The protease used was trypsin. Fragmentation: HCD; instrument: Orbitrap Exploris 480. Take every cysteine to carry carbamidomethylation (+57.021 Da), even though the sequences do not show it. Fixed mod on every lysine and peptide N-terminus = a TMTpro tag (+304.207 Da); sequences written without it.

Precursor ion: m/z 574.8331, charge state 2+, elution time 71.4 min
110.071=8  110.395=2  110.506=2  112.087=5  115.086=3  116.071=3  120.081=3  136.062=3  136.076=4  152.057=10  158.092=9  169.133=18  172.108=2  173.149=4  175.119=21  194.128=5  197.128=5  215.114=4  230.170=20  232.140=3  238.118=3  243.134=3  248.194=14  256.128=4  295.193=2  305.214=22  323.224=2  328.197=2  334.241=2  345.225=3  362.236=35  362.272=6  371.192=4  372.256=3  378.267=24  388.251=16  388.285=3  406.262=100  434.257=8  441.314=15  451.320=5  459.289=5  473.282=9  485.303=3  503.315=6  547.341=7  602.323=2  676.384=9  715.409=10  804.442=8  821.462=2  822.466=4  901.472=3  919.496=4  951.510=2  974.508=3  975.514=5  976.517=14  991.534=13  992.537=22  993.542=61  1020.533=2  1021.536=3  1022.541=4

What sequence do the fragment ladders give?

Precursor m/z 574.8331, charge 2+, neutral mass 1147.652 Da.

Here is the y series, read from the C-terminus and starting from water plus a proton (19.018):
y1 175.119: +156.101 = R
y2 232.140: +57.021 = G
y3 345.225: +113.085 = L/I
y4 473.282: +128.057 = Q
y5 602.323: +129.041 = E
y6 715.409: +113.086 = L/I
What remains between the final y ion and the whole peptide (MH+)? 433.25 = E with the terminal +304.21

b series, N-terminal residue first, counted from a proton (1.007):
b1 434.257: +433.250 = E with the terminal +304.21
b2 547.341: +113.084 = L/I
b3 676.384: +129.043 = E
b4 804.442: +128.058 = Q
MH+ less water exceeds the last b ion by 326.21, corresponding to residues not identified by this step

Spectrum assigned to ELEQLGR (calc. 1147.652 Da). Telling L from I takes more than these masses.

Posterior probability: 90%
Other contenders: EIEQIGR (10%)
Peak assignments, assuming the first: imm(R-NH3) = 112.087 | y1-NH3 = 158.092 | y1 = 175.119 | y2-NH3 = 215.114 | y2 = 232.140 | tag ion = 305.214 | y3-NH3 = 328.197 | y3 = 345.225 | internal-LEQ = 371.192 | a1 = 406.262 | b1 = 434.257 | y4 = 473.282 | b2 = 547.341 | y5 = 602.323 | b3 = 676.384 | y6 = 715.409 | b4 = 804.442